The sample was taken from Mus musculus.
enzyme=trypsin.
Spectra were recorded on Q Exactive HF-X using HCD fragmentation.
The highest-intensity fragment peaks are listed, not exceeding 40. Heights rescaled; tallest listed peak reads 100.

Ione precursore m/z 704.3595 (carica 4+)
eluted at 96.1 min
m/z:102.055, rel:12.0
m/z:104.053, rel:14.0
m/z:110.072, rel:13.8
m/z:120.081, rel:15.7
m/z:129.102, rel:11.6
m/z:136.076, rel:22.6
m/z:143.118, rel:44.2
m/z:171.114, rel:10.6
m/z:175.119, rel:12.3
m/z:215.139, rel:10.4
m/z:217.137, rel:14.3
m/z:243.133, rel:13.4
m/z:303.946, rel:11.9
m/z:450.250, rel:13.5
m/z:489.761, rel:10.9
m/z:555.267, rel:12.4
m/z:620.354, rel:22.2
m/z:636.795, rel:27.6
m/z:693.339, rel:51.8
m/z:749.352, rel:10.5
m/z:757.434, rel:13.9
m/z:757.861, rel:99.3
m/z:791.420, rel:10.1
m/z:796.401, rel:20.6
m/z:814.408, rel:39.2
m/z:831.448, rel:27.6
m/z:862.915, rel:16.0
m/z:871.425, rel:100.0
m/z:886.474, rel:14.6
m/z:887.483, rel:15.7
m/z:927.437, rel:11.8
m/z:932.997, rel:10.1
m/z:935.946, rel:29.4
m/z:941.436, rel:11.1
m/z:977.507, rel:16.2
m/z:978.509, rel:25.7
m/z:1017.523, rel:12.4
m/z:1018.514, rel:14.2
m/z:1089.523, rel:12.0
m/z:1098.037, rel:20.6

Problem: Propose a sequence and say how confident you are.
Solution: GIIQHAPNLENIELYWNSYNNRR (very high, 99%)

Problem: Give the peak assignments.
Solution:
E immonium: 102.055
H immonium: 110.072
Y immonium: 136.076
a2: 143.118
b2: 171.114
y1: 175.119
int. LE-28: 215.139
int. LE: 243.133
int. IQHA: 450.250
y8^2: 555.267
b6: 620.354
y9^2: 636.795
y10^2: 693.339
y11-17^2: 749.352
y11^2: 757.861
y12^2: 814.408
b8: 831.448
y13-17^2: 862.915
y13^2: 871.425
y14-17^2: 927.437
y14^2: 935.946
y17-17^2: 1089.523
y17^2: 1098.037